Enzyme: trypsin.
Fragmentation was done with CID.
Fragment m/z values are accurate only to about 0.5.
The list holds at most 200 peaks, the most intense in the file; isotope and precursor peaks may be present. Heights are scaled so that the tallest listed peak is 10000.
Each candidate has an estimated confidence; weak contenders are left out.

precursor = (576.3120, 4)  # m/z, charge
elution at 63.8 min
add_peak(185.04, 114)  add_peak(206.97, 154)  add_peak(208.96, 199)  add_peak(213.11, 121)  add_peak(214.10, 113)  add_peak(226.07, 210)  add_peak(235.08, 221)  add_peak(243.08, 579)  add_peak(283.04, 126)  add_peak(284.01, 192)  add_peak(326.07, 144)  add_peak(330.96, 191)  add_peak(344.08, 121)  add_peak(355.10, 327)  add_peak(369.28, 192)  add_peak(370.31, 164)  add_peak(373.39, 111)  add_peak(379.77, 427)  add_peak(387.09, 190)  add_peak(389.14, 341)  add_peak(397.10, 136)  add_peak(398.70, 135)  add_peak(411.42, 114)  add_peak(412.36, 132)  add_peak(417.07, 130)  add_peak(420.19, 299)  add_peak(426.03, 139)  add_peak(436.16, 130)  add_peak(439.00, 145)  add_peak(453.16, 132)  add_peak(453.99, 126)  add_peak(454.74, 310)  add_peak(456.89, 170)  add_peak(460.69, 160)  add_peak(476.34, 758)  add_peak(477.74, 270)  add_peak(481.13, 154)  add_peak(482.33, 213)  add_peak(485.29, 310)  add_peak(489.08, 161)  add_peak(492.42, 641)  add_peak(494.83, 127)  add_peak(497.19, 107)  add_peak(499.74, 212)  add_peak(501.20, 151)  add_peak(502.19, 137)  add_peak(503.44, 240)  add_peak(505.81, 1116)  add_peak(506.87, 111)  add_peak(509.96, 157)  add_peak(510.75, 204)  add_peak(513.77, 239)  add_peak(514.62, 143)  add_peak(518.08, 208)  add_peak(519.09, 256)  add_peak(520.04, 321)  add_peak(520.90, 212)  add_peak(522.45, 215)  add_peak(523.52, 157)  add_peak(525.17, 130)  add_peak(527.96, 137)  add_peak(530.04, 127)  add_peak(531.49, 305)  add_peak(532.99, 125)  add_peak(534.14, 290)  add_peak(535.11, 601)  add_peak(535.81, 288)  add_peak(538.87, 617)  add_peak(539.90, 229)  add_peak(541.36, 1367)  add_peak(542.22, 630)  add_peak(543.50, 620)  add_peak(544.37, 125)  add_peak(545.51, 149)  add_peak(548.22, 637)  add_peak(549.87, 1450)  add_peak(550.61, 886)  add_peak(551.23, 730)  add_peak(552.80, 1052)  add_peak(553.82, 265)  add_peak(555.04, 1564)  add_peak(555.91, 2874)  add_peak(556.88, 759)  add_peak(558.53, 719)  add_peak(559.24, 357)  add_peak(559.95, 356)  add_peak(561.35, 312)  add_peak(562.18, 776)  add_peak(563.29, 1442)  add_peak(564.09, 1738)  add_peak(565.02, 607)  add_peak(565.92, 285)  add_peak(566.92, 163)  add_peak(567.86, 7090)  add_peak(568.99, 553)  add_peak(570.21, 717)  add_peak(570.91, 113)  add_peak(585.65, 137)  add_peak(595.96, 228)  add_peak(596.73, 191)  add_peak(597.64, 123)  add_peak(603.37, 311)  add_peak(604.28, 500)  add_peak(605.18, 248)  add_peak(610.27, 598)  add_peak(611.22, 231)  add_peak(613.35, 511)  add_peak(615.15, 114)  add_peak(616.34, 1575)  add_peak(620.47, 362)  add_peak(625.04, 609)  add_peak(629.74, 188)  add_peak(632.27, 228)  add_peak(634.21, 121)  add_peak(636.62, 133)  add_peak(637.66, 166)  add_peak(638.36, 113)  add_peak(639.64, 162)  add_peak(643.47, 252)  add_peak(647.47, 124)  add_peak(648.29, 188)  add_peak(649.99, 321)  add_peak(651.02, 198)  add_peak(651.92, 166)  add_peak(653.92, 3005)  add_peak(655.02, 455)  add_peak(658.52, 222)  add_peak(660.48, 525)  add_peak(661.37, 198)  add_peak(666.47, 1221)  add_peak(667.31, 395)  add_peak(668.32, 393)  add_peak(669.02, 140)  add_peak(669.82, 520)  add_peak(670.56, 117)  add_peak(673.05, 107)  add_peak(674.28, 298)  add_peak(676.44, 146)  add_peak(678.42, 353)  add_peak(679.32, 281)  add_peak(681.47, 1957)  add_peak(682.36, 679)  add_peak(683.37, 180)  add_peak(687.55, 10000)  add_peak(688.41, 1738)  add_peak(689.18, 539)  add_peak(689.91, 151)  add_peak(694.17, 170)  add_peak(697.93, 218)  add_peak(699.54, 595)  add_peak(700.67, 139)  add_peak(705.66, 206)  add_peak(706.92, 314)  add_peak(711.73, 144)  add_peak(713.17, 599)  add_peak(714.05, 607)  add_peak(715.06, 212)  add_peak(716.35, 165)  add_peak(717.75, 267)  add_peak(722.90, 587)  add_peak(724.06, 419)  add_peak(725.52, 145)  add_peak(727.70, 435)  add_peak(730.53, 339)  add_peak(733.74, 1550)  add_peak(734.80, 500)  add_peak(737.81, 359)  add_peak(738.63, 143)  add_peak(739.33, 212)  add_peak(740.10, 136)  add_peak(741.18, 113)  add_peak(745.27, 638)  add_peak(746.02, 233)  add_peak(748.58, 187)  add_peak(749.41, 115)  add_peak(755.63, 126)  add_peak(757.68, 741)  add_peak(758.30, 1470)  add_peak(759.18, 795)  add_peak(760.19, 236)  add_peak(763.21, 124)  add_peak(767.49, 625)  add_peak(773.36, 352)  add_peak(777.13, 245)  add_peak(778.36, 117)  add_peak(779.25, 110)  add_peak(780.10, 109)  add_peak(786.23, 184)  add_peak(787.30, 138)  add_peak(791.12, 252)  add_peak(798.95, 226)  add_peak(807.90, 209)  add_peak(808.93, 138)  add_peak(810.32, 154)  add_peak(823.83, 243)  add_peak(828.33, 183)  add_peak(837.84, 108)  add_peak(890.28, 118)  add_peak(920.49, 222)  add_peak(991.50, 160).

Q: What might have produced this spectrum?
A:
1. NQTLQNEILGHAPRVEDVLR (prob. 85%)

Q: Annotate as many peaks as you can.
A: 243.08 b2, 653.92 y17^3+, 681.47 y12^2+ or b6-H2O, 687.55 y18^3+

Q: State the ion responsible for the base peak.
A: The ion y18^3+ gives the peak at m/z 687.55; it corresponds to the last 18 residues (TLQNEILGHAPRVEDVLR), charge 3+.

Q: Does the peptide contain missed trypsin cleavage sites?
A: Yes, 1: after R14.